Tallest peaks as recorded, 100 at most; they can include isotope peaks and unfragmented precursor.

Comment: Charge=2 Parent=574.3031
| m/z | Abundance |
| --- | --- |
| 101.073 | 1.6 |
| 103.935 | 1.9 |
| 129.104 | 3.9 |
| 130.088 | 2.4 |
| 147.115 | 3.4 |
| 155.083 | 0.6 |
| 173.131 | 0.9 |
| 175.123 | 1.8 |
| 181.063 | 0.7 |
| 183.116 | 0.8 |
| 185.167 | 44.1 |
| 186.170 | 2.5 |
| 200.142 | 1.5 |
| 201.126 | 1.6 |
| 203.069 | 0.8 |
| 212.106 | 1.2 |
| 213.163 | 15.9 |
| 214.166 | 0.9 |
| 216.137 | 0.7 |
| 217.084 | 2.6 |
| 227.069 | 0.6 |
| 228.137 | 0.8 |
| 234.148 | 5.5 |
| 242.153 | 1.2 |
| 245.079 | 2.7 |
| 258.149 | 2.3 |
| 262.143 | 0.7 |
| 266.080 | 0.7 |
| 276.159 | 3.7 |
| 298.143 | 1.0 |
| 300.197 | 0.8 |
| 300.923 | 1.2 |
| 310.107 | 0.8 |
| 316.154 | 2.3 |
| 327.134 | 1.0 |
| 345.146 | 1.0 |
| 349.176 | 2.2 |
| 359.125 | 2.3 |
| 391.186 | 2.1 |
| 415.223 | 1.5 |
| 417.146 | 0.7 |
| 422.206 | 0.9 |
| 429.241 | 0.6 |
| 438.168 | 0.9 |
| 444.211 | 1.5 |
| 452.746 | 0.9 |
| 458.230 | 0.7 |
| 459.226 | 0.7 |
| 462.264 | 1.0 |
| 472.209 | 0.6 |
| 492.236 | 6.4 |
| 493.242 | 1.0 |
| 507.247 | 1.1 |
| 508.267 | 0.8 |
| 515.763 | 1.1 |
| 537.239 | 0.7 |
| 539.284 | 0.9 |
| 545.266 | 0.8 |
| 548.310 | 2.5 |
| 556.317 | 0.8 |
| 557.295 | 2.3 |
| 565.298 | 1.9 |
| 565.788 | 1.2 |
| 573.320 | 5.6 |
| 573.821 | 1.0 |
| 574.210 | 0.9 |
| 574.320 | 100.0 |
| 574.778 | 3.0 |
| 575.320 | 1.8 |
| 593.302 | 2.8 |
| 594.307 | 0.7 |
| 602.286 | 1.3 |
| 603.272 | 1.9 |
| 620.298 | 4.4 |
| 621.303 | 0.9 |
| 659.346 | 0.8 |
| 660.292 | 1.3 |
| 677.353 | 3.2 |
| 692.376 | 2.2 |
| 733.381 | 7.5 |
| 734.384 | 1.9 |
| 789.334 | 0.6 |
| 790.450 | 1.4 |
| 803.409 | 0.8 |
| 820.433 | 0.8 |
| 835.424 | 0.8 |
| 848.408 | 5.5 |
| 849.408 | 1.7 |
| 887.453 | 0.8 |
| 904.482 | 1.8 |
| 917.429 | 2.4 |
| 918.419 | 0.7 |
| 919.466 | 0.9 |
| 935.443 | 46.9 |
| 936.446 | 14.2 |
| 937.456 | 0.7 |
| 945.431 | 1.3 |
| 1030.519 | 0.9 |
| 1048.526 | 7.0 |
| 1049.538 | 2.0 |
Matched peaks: [(147.12, "y1 +K"), (276.16, "y2 +E"), (391.19, "y3 +D"), (492.24, "y4 +T"), (620.30, "y5 +Q"), (733.38, "y6 +L"), (848.41, "y7 +D"), (935.44, "y8 +S"), (1048.53, "y9 +L"), (213.16, "b2 +VL"), (300.20, "b3 +S"), (415.22, "b4 +D"), (129.10, "y1-H2O"), (130.09, "y1-NH3"), (258.15, "y2-H2O"), (602.29, "y5-H2O"), (603.27, "y5-NH3"), (917.43, "y8-H2O"), (918.42, "y8-NH3"), (459.23, "y8-H2O^2"), (1030.52, "y9-H2O"), (515.76, "y9-H2O^2"), (185.17, "a2"), (565.30, "parent-H2O^2"), (565.79, "parent-NH3^2"), (173.13, "internal LS-CO"), (183.12, "internal LS-H2O"), (201.13, "internal LS"), (203.07, "internal SD"), (217.08, "internal TD"), (227.07, "internal DE-H2O"), (242.15, "internal LQ"), (245.08, "internal DE"), (298.14, "internal LSD-H2O"), (316.15, "internal LSD"), (327.13, "internal QTD-H2O"), (345.15, "internal QTD"), (429.24, "internal LSDL"), (444.21, "internal SDLQ"), (458.23, "internal DLQT"), (101.07, "Imm-Q"), (186.17, "a2 13C"), (214.17, "b2 13C"), (493.24, "y4 13C"), (621.30, "y5 13C"), (734.38, "y6 13C"), (849.41, "y7 13C"), (936.45, "y8 13C"), (937.46, "y8 13C2"), (1049.54, "y9 13C")]
Best match: VLSDLQTDEK
Estimated confidence: firm
Molecular formula: C48H82N12O20 | Monoisotopic mass: 1146.5768 Da | Precursor error: +12.9 ppm | Intensity explained: 56% | Protein match: P-type Ca(2+) transporter (KII88_09400, A0AB35G163) | Protein positions: 14-23 | Measured neutral mass: 1146.592 Da | Residues whose order the peaks leave open: none

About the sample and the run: enzyme=trypsin. The fragmentation method was HCD, and the measurements were made on Q Exactive HF-X.